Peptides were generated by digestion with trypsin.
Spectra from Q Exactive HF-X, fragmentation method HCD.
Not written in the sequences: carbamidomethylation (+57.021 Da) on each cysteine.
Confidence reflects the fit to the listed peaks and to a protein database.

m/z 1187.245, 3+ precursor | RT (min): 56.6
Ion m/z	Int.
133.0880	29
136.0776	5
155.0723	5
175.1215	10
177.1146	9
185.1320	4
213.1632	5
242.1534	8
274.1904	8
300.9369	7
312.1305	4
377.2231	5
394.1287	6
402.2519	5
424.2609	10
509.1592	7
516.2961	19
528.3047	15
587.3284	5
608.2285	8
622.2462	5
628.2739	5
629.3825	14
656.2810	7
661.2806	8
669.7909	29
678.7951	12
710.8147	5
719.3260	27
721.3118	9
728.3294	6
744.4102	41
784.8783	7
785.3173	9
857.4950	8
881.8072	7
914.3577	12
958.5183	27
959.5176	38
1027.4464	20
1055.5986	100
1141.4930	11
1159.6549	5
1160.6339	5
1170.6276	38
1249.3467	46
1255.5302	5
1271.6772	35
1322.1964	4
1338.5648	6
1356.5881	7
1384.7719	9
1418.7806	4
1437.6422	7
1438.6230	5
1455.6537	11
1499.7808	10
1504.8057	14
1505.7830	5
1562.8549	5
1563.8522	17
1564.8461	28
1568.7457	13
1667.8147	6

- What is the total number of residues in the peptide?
  Peptide length = 31 residues.

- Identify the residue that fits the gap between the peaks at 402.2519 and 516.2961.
  The separation is 114.0442, consistent with asparagine (N) at residue mass 114.0429.

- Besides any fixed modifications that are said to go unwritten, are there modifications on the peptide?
  The answer is no.

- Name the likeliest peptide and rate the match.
  - CMNHLEEINGGTVIVDDYDLTDPTIDINQVR 0.99

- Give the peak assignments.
  Y immonium = 136.08, y1 = 175.12, internal VI = 213.16, y2 = 274.19, internal DDY = 394.13, y3 = 402.25, internal DDYD = 509.16, y4 = 516.30, y9^2 = 528.30, b11^2 = 628.27, y5 = 629.38, b12-H2O^2 = 669.79, b12^2 = 678.80, b13-H2O^2 = 719.33, b13^2 = 728.33, y6 = 744.41, b14^2 = 784.88, b6 = 785.32, y7 = 857.50, b7 = 914.36, b8 = 1027.45, y9 = 1055.60, b9 = 1141.49, y10 = 1170.63, b11 = 1255.53, y11 = 1271.68, b12-H2O = 1338.56, b12 = 1356.59, y12 = 1384.77, b13-H2O = 1437.64, b13-NH3 = 1438.62, b13 = 1455.65, y13 = 1499.78, b14 = 1568.75, b15 = 1667.81

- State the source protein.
  Amino acid ABC transporter ATP-binding protein (CKN69_07040, A0A2R8A3R1, Carnobacterium divergens), residues 48 to 78 (shared; other genes: 1).

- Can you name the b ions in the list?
  b6, b7, b8, b9, b11, b12, b13, b14 and b15.

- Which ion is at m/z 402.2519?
  It is y3 at m/z 402.2519: the last 3 residues (QVR), charge 1+.

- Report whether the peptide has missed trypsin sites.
  None present.